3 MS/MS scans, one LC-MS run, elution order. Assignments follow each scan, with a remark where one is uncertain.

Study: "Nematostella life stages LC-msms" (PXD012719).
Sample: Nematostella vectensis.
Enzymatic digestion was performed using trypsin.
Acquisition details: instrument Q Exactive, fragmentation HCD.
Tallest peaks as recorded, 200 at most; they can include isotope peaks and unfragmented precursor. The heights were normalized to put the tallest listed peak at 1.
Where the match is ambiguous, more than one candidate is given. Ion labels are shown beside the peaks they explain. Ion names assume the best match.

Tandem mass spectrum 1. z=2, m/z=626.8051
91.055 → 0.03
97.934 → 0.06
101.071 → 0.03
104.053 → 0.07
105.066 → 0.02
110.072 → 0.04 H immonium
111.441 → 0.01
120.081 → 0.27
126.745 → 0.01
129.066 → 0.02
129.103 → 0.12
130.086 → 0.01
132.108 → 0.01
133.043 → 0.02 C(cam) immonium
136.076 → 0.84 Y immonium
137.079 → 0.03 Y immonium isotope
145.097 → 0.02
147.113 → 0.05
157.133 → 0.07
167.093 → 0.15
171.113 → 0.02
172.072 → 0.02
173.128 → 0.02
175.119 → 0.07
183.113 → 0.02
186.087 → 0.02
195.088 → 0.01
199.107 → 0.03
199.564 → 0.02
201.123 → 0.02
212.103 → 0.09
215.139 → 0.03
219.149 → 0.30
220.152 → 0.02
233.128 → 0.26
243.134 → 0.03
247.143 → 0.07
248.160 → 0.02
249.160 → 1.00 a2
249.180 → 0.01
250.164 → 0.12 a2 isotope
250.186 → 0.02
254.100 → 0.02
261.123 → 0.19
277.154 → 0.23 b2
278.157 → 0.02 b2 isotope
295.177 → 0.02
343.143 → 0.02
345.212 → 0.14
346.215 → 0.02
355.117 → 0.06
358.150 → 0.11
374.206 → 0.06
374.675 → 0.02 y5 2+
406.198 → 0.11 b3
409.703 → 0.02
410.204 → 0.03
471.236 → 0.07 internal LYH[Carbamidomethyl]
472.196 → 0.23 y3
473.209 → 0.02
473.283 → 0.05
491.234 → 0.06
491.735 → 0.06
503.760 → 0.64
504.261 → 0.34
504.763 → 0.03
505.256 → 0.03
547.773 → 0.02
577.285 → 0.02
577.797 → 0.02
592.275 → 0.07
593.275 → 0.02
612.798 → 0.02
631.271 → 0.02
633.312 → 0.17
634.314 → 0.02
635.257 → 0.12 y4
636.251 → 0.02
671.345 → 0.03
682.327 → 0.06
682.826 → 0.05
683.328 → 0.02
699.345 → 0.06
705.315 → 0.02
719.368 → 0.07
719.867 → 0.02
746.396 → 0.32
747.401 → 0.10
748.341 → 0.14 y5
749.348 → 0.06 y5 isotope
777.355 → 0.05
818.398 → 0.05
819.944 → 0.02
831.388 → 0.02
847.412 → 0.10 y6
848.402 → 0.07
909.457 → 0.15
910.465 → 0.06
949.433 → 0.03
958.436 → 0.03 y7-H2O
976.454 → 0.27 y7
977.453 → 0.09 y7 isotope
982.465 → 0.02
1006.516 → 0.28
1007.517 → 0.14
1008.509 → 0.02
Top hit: YIEVLYH[Carbamidomethyl]C[Carbamidomethyl]V (75%)

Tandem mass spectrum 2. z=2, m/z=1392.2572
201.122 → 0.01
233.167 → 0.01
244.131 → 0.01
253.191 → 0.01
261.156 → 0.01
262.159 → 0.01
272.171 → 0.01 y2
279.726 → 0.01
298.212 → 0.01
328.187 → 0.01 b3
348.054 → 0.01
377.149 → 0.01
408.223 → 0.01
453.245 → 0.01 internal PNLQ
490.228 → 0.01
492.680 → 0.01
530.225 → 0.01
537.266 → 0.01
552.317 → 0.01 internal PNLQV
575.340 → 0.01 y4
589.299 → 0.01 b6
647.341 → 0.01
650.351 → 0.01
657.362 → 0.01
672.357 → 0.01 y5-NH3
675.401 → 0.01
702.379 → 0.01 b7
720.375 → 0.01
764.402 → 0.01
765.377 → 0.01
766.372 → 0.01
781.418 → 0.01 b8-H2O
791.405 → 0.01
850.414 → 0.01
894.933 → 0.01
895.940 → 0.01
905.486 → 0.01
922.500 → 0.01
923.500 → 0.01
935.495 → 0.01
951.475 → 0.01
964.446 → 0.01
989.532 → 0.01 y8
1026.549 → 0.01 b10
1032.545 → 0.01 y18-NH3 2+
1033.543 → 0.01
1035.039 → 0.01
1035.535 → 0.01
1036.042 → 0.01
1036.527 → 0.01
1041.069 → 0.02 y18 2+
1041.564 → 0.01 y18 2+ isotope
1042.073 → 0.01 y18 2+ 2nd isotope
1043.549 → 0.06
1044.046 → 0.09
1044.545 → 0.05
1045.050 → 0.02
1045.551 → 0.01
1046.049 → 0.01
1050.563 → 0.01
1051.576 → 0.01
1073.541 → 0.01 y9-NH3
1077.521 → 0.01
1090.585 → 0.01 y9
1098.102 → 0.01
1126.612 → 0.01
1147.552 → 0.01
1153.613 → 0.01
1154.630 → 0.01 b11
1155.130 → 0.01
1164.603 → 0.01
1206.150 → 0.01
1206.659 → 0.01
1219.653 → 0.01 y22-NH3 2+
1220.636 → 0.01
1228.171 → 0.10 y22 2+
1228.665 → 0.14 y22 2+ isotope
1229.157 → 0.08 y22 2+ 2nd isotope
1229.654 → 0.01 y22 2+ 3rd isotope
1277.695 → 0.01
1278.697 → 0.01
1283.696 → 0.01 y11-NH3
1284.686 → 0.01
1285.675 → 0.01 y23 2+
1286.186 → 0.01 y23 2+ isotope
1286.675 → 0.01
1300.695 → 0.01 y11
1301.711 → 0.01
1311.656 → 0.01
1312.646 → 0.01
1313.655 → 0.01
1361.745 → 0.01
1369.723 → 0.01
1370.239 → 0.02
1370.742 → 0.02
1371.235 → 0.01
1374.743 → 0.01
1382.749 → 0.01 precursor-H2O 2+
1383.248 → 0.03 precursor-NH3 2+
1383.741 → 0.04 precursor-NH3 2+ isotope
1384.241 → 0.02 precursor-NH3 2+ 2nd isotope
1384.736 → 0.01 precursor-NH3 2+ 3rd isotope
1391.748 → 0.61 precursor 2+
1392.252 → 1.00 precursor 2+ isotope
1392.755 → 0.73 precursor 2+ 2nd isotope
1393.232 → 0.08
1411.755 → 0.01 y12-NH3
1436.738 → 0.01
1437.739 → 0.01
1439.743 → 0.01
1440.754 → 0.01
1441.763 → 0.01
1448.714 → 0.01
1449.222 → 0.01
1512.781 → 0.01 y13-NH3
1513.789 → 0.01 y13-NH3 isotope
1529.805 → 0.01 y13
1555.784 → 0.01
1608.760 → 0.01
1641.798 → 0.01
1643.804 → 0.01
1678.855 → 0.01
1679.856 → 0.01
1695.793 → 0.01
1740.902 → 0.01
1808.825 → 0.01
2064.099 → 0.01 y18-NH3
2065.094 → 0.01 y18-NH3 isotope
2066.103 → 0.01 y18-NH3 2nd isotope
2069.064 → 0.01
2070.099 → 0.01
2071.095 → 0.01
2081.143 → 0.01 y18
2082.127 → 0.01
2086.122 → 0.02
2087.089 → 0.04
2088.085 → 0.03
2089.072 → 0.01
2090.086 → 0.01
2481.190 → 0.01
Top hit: VLDFGGIPNLQVTQPITATQNFRPR selected as M+1 (99%)
Formula: C125H200N36O36; Calculated monoisotopic mass: 2781.4926 Da; Intensity explained: 80%; Residues the ladder does not order: V1-L2, F4-G6, P8-L10, T13-Q14, P15-I16, A18-N21, F22-R23, P24-R25

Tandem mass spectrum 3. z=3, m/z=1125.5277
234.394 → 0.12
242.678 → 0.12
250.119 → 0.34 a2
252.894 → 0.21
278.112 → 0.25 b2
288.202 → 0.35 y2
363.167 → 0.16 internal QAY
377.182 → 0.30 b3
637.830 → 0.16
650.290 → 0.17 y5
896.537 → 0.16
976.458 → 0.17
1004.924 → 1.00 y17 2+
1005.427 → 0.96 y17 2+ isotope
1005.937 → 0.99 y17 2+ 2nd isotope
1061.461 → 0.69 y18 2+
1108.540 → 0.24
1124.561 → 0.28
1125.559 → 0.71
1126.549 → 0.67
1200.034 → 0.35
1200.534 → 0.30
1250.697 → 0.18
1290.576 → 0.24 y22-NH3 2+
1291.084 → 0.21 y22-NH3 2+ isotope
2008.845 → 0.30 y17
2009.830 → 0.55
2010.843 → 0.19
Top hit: NYVSEAIQAYIIPSC[Carbamidomethyl]DAHQSEYLASC[Carbamidomethyl]DLR selected as M+1 (90%)
Formula: C145H221N39O50S2; Calculated monoisotopic mass: 3372.5391 Da; Intensity explained: 57%; Residues the ladder does not order: N1-Y2, S4-I11, P13-A24, S25-D27, L28-R29